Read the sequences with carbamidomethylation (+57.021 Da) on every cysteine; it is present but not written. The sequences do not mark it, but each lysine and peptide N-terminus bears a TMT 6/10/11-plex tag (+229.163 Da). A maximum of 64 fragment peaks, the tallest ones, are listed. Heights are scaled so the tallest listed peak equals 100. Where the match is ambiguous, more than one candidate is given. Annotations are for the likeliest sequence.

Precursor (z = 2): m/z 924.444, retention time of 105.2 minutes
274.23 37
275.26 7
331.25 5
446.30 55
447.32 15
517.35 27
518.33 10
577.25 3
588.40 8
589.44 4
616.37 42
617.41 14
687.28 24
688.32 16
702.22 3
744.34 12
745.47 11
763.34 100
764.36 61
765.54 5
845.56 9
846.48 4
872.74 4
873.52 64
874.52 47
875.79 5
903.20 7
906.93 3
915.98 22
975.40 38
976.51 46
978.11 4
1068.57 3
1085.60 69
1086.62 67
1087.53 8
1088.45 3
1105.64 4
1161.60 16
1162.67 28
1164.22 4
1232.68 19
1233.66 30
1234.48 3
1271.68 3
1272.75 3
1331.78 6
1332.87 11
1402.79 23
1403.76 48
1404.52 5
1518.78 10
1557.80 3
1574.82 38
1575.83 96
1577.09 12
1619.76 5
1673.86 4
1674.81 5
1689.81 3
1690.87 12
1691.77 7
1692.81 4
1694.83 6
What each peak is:
y2	274.23
b1	331.25
y4 or b2	446.30
b3	517.35
b3 M+1	518.33
y5	577.25
a4	588.40
b4	616.37
b4 M+1	617.41
b5	687.28
b6	744.34
y6	763.34
y6 M+1	764.36
a7	845.56
b7	873.52
y8	975.40
b9-NH3	1068.57
b9	1085.60
y10	1161.60
y11	1232.68
b10	1271.68
y12	1331.78
y13 or b11	1402.79
b13	1574.82
b14	1673.86
b14 M+1	1674.81
First choice: TDAVAGEPDWMGDVR, probability 99%
Calculated mass: 1846.8723 Da; Intensity explained: 55%; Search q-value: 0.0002; Order not shown by the fragments: D2-A3, P8-D9, M11-D13

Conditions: Sample origin: Paratrimastix pyriformis. The study maps the subcellular proteome of the free-living anaerobic flagellate Paratrimastix pyriformis, which has reduced mitochondria, using LOPIT. Differential centrifugation fractions were TMT-labelled, pooled into one multiplex and split into high-pH reversed-phase fractions, to assign proteins to organelles including those of one-carbon folate metabolism. Conditions of this sample: material: cells; tmt channels: differential centrifugation subcellular fractions (LOPIT). enzyme=trypsin. Instrument used: Orbitrap Fusion. Fragmentation used: CID. Fragments were measured at unit resolution, so match them within 0.5 m/z.